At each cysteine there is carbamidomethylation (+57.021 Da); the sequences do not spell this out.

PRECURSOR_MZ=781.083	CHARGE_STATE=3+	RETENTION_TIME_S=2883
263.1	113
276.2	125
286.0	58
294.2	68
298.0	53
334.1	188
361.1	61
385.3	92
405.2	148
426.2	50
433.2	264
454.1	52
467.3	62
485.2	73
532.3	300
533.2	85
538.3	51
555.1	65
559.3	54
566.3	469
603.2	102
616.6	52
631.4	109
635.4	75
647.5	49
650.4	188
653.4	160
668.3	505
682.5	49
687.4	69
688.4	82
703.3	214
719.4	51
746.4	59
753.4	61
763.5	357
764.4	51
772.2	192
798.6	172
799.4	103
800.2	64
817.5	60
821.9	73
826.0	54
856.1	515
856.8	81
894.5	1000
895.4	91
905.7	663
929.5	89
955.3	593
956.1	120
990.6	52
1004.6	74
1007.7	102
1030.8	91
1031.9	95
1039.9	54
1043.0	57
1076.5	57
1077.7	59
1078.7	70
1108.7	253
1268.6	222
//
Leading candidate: FDAVVVDAPYGVVHAATSRPAAK (90%)
Chemical formula: C106H165N29O31; Calculated mass: 2340.2226 Da; Bond coverage: 9 of 22; Precursor neutral mass: 2340.227 Da
Fragment matches: y11 (1108.7), y11++ (555.1), y16++ (798.6), y17++ (856.1), y18++ (905.7), y19++ (955.3), y20++ (1004.6), b2 (263.1), b3 (334.1), b4 (433.2), b5 (532.3), b6 (631.4), b7 (746.4), b8 (817.5), b17++ (856.8), b8-H2O (799.4), a4 (405.2), b5 isotope (533.2), b8-H2O isotope (800.2)

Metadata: The biological source of the sample is Cutibacterium granulosum DSM 20700. Protein digestion was performed with trypsin. The fragmentation method was CID, and the measurements were made on Orbitrap Fusion Lumos. Fragment tolerance: 0.5 m/z.